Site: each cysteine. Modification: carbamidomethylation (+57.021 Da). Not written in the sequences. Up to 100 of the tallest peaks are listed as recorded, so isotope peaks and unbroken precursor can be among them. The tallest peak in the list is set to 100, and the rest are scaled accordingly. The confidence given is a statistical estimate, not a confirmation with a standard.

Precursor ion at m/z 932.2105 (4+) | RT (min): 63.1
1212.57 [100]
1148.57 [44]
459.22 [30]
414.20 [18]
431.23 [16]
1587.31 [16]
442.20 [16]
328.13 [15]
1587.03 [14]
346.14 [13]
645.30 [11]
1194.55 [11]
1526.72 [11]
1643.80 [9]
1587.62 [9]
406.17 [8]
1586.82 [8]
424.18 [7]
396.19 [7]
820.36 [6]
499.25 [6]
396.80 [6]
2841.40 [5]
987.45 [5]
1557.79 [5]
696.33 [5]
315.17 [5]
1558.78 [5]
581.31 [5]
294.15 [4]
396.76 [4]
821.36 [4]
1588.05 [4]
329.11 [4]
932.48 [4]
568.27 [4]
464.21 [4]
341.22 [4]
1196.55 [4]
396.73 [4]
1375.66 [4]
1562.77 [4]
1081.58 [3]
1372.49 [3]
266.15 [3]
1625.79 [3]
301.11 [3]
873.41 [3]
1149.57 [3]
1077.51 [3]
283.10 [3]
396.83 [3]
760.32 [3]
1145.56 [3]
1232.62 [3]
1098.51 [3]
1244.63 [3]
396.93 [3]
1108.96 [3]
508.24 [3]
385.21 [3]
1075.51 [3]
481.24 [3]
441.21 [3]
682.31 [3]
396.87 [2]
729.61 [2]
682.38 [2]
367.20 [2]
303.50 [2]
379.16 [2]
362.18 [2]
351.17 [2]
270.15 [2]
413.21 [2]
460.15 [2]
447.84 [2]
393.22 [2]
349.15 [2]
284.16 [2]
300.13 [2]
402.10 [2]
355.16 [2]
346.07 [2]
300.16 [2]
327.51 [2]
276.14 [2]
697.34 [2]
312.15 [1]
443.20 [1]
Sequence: SGSNLPSVTNPDGLREDTIFVSNLPQNIDHDVM(ox)K (strong, 90%)
Modifications: oxidation on M33; Monoisotopic mass: 3724.8003 Da; Matched intensity: 57%; From protein: Fusion; RNA binding protein, putative (G4LVS7); Position in protein: 202-235
Explained peaks: 294.15 [y2]; 393.22 [y3]; 508.24 [y4]; 645.30 [y5]; 760.32 [y6]; 873.41 [y7]; 987.45 [y8]; 1212.57 [y10]; 1526.72 [y13]; 1625.79 [y14]; 346.14 [b4]; 459.22 [b5]; 276.14 [y2-H2O]; 581.31 [y5-CH4SO]; 696.33 [y6-CH4SO]; 1148.57 [y10-CH4SO]; 1194.55 [y10-H2O]; 328.13 [b4-H2O]; 329.11 [b4-NH3]; 441.21 [b5-H2O]; 442.20 [b5-NH3]; 431.23 [a5]; 266.15 [internal PSV-H2O]; 284.16 [internal PSV]; 315.17 [internal SNL]; 385.21 [internal PSVT]; 499.25 [internal PSVTN]; 568.27 [internal PQNID]; 443.20 [b5-NH3 iso1]; 1149.57 [y10-CH4SO iso1]

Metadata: The sample under study is from Schistosoma mansoni. Recorded for this sample: material: esophageal fragment; time: adult, 45 days after mouse infection. Cleaved with trypsin.